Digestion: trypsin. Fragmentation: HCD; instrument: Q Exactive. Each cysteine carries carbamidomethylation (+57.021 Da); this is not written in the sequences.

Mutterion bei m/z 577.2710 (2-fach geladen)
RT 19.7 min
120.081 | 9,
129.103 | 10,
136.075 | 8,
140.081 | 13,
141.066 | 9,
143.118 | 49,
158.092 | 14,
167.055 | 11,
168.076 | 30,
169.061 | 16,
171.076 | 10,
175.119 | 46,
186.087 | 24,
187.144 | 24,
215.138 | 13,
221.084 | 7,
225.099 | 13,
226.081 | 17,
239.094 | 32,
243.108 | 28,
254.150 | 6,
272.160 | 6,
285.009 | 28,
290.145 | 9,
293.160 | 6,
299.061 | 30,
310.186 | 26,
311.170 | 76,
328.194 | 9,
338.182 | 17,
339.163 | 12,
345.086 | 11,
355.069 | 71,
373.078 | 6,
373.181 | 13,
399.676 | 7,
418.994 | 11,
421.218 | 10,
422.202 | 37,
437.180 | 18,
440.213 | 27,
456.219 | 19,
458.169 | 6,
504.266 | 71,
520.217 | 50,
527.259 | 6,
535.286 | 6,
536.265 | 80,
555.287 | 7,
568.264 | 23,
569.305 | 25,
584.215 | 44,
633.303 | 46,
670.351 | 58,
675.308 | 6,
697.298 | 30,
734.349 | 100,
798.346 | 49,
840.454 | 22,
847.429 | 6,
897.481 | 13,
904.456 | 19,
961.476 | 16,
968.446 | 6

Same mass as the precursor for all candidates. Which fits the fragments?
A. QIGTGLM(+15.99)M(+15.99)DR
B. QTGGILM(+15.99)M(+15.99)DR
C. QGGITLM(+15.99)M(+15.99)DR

Chosen: C (QGGITLM(+15.99)M(+15.99)DR). Count of matched b and y ions: 5 for A, 5 for B and 11 for C.

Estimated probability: 99%
Peak identities:
- y1, 175.12
- y2, 290.15
- y3, 437.18
- y4, 584.22
- y5, 697.30
- y6, 798.35
- y6^2, 399.68
- y7^2, 456.22
- y8, 968.45
- b2, 186.09
- b3, 243.11
- y3-CH4SO, 373.18
- y4-CH4SO, 520.22
- y5-CH4SO, 633.30
- y6-CH4SO, 734.35
- y7-CH4SO, 847.43
- y8-CH4SO, 904.46
- y9-CH4SO, 961.48
- b2-H2O, 168.08
- b2-NH3, 169.06
- b3-H2O, 225.10
- b3-NH3, 226.08
- b4-H2O, 338.18
- b4-NH3, 339.16
- b5-NH3, 440.21
- a2, 158.09
- precursor-H2O^2, 568.26
- int(GIT-H2O), 254.15
- int(GIT), 272.16